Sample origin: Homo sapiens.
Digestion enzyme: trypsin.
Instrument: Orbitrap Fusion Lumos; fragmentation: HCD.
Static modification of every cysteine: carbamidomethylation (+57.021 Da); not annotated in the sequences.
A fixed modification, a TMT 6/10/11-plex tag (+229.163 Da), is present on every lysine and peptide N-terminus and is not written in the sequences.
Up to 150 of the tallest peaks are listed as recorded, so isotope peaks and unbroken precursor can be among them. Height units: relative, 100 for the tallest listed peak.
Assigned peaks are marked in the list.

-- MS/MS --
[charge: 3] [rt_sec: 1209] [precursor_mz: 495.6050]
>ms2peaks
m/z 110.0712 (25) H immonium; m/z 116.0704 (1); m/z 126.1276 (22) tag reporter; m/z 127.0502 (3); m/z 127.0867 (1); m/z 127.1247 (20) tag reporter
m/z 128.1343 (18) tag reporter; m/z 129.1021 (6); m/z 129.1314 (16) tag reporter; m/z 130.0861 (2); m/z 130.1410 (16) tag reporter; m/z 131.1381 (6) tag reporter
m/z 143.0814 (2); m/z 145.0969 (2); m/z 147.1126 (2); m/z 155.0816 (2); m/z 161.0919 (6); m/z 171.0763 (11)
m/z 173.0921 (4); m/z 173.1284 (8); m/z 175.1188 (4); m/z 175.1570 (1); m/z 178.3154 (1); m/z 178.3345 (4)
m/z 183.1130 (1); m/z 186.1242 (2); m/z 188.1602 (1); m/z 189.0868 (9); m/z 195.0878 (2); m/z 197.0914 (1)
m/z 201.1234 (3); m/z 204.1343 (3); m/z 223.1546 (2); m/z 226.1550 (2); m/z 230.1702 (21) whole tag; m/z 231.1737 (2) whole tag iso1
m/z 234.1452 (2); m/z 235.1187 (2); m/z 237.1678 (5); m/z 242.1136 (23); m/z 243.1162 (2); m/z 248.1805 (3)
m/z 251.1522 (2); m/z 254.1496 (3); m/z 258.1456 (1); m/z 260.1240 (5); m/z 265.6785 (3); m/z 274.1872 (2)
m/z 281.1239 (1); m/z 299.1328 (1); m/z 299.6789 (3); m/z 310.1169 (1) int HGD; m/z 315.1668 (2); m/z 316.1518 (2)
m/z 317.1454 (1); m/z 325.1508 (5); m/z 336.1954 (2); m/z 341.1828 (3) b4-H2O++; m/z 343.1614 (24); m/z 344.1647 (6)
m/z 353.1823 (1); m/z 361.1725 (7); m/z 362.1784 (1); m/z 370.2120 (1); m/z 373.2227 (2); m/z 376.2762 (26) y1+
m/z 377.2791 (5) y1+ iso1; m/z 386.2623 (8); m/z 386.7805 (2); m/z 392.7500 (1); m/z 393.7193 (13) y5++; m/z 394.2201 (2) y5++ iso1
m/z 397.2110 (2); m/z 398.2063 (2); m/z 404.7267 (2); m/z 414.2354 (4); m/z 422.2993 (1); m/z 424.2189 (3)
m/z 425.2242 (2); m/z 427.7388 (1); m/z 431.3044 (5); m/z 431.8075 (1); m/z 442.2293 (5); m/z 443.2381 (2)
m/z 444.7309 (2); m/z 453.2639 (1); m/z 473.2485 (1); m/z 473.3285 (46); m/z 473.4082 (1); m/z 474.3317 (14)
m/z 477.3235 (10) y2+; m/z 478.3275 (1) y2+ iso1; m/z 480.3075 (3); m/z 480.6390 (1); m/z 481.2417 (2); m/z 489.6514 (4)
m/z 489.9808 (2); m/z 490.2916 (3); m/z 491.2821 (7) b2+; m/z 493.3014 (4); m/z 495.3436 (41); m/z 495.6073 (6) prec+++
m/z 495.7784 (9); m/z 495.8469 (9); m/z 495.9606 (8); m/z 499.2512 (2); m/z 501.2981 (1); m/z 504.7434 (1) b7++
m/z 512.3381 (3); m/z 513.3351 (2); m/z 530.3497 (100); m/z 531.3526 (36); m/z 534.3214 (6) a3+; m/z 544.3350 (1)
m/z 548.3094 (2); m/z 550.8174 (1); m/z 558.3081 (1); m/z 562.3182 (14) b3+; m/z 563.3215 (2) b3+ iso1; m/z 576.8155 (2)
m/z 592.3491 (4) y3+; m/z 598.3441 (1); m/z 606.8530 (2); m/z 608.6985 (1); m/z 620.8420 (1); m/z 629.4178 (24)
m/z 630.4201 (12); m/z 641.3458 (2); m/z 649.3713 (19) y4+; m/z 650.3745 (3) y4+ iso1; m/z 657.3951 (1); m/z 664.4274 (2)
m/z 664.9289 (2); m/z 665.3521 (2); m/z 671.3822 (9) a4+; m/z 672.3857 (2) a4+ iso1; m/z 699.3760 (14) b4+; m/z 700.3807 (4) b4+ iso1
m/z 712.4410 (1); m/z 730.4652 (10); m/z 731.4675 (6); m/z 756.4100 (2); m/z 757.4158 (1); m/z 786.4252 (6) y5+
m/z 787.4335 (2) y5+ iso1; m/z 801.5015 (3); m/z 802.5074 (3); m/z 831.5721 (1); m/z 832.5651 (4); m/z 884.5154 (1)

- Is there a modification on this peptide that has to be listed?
  No, there is none to report.

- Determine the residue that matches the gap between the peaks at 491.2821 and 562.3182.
  A difference of 71.0361 is observed; it matches alanine (A), residue mass 71.0371.

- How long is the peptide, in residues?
  9 residues.

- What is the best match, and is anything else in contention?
  FNAHHGDTK - 99%

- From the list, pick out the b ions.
  b2, b3, b4 and b7.

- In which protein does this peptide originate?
  Diphosphomevalonate decarboxylase (MVD, P53602), residues 291 to 299.

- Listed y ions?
  y1, y2, y3, y4 and y5.

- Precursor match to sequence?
  With a calculated m/z of 495.6052, the error comes to -0.4 ppm.